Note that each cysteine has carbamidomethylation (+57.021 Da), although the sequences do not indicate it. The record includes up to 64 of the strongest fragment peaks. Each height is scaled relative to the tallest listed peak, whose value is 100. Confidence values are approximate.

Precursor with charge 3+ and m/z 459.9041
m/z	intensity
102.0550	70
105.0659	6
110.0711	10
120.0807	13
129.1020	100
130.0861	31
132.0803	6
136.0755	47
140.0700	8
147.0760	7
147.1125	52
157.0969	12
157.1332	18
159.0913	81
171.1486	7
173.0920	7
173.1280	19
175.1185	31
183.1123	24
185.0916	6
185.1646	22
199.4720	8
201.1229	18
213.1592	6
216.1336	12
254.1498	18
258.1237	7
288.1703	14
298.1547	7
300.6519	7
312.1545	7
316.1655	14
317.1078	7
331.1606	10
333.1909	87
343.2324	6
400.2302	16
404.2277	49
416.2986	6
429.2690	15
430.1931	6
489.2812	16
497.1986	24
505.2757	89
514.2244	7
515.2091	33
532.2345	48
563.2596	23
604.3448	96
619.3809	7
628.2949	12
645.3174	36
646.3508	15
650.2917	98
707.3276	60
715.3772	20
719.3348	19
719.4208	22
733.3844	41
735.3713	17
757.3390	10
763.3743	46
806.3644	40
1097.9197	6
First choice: SKDSNLEVTAWK, probability 99%
Elemental formula: C60H96N16O21; Monoisotopic mass: 1376.6936 Da; Protein: Galectin domain-containing protein (A0A3Q0KNB5); Position in protein: 212-223; Protein's organism: Schistosoma mansoni; Precursor neutral mass: 1376.690 Da
Fragment assignments:
y_1 147.1125
y_2 333.1909
y_3 404.2277
y_4 505.2757
y_5 604.3448
y_6 733.3844
b_2 216.1336
b_3 331.1606
b_5 532.2345
b_6 645.3174
y_1-H2O 129.1020
y_1-NH3 130.0861
y_2-NH3 316.1655
y_6-H2O 715.3772
b_5-H2O 514.2244
b_5-NH3 515.2091
b_6-NH3 628.2949
b_7-NH3 757.3390
internal TA 173.0920
internal VT-CO 173.1280
internal VT-H2O 183.1123
internal VT 201.1229
internal AW 258.1237
internal DSN 317.1078
internal DSNL 430.1931
Imm-E 102.0550
Imm-W 159.0913

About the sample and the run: The biological source of the sample is Schistosoma mansoni. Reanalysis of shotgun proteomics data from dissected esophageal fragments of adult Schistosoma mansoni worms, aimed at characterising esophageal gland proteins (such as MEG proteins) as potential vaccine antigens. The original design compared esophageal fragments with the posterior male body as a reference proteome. Sample conditions: material: esophageal fragment of adult worm; time: adult, 45 days after mouse infection. The proteins had been digested by trypsin. The experiment used Q Exactive HF as its mass spectrometer.